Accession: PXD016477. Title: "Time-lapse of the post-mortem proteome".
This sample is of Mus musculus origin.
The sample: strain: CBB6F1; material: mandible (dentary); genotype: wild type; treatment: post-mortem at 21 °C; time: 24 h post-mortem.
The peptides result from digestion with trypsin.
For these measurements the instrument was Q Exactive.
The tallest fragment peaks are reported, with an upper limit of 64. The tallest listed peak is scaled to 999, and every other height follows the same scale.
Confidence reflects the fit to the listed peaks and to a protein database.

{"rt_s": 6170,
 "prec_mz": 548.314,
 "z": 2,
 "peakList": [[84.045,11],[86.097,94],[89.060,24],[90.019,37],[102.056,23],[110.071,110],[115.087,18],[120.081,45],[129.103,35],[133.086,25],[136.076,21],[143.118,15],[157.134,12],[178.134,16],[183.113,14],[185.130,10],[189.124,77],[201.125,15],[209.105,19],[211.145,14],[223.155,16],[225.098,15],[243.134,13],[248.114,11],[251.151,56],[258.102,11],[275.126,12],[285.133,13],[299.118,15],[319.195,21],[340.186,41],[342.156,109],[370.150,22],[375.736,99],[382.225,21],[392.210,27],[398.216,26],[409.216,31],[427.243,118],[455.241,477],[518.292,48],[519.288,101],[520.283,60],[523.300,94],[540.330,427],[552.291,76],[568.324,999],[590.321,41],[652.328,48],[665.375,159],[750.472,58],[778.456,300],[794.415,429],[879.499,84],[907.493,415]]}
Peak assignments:
84.045,imm E-H2O
86.097,imm L/I
102.056,imm E
110.071,imm H
120.081,imm F
143.118,a_2
189.124,y_2
211.145,LP internal
223.155,HL-CO internal
243.134,LE internal
251.151,HL internal
285.133,FH internal
340.186,PLE internal
342.156,GFH internal
398.216,FHL internal
427.243,a_4
455.241,b_4
540.330,a_5
568.324,b_5
665.375,b_6
778.456,b_7
907.493,b_8
Peptide: LGFHLPLEVA
Conf.: high
Calculated mass: 1094.6124 Da
Intensity explained: 69%
Bond coverage: 5 of 9
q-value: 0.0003
Observed mass: 1094.613 Da
Residues whose order the peaks leave open: L1-H4, V9-A10